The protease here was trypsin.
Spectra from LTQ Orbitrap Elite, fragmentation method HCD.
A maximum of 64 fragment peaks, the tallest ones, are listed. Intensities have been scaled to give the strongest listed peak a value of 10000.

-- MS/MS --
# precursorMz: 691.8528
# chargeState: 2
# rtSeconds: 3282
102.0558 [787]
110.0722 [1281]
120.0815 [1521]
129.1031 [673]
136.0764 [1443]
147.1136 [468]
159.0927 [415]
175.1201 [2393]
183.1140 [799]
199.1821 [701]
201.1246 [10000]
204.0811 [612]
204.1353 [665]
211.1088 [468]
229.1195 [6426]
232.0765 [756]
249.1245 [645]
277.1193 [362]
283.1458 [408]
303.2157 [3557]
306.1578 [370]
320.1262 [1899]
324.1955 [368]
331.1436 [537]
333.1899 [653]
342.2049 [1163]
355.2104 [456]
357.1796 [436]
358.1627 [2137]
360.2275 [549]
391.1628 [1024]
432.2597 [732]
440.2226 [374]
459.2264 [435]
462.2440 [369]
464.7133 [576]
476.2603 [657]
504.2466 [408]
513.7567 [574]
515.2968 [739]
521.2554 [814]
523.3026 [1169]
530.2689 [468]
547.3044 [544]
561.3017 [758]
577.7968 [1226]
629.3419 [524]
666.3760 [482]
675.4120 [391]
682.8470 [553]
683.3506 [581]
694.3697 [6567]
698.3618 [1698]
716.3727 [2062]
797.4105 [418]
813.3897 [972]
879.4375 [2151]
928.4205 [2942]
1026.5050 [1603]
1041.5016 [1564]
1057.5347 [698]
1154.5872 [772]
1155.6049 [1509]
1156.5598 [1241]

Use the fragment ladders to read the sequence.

The precursor is at m/z 691.8528, its charge is 2+, and its neutral mass is 1381.691 Da.

Stepping through the y ions from the C-terminus, beginning from water plus a proton (19.018):
y1 175.1201: +156.1023 = R
y3 333.1899: +158.0698 = a gap consistent with A + S, or G + T
y4 432.2597: +99.0698 = V
y5 561.3017: +129.0420 = E
y6 698.3618: +137.0601 = H
y7 813.3897: +115.0279 = D
y8 928.4205: +115.0308 = D
y9 1041.5016: +113.0811 = L/I
y10 1154.5872: +113.0856 = L/I
From: last y ion; to: whole peptide (MH+); difference: 228.11 = a gap consistent with D + L/I, or E + V, or M + P

Here is the b series, read from the N-terminus and starting from a proton (1.007):
b2 229.1195: +228.1122 = a gap consistent with D + L/I, or E + V, or M + P
b3 342.2049: +113.0854 = L/I

That gives <228.1122>LLDDHEV<158.0698>R; these steps do not settle the rest. L is written for L/I.

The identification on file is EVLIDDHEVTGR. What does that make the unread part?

EV accounts for the 228.1122 gap (calc. 228.111).
TG accounts for the 158.0698 gap (calc. 158.069).
Whole peptide: calculated 1381.684 Da, measured 1381.691.

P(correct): 0.99
Peak identities: 102.0558: a1; 110.0722: immonium H; 175.1201: y1; 201.1246: a2; 211.1088: b2-18; 229.1195: b2; 324.1955: b3-18; 333.1899: y3; 342.2049: b3; 432.2597: y4; 464.7133: y8^2; 521.2554: y9^2; 561.3017: y5; 577.7968: y10^2; 682.8470: precursor-18^2; 683.3506: precursor-18^2+i; 698.3618: y6; 813.3897: y7; 928.4205: y8; 1041.5016: y9; 1154.5872: y10
Likely co-fragmented peptide: DIEFYSNPDKR, charge 2, m/z 692.33; its peaks: 303.2157: y2; 358.1627: b3; 515.2968: y4; 629.3419: y5; 716.3727: y6; 879.4375: y7; 1026.5050: y8